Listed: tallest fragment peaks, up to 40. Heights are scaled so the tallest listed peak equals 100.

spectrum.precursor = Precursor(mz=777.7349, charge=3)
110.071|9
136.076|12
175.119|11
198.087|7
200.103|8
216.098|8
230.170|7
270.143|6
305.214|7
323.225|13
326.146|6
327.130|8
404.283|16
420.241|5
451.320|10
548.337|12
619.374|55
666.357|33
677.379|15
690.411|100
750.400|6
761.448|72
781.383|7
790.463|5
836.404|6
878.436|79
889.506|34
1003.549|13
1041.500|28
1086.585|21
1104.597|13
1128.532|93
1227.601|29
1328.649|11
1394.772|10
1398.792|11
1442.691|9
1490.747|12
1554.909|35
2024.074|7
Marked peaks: 136.076 is immonium Y, 175.119 is y1, 198.087 is internal NT-H2O, 200.103 is internal AQ, 216.098 is internal NT, 305.214 is whole tag, 327.130 is internal PDN, 404.283 is b1, 548.337 is b3, 619.374 is b4, 666.357 is y5, 690.411 is b5, 761.448 is b6, 781.383 is y6, 878.436 is y7, 889.506 is b7, 1003.549 is b8, 1041.500 is y8, 1086.585 is b9-H2O, 1104.597 is b9, 1128.532 is y9, 1227.601 is y10, 1328.649 is y11, 1442.691 is y12
Suggested sequence: (tmtpro)-VSGAAAQNTVSYPDNLTYR [very strong]
Modified residues: a TMTpro tag on the N-terminus | Elemental formula: C95[13C]7H160N26[15N]2O34 | Calculated mass: 2330.1827 Da | Mass error: +0.1 ppm | Matched intensity: 81% | Cleavages seen: 14 of 18 | Neutral mass: 2330.183 Da

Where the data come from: Origin (species): Rattus norvegicus. The sample: material: hippocampus; time: aged (70 weeks old at start); tmt mix: ethanol gavage and water gavage rats; fraction: 22. The sample was digested using trypsin. MS used: Q Exactive HF.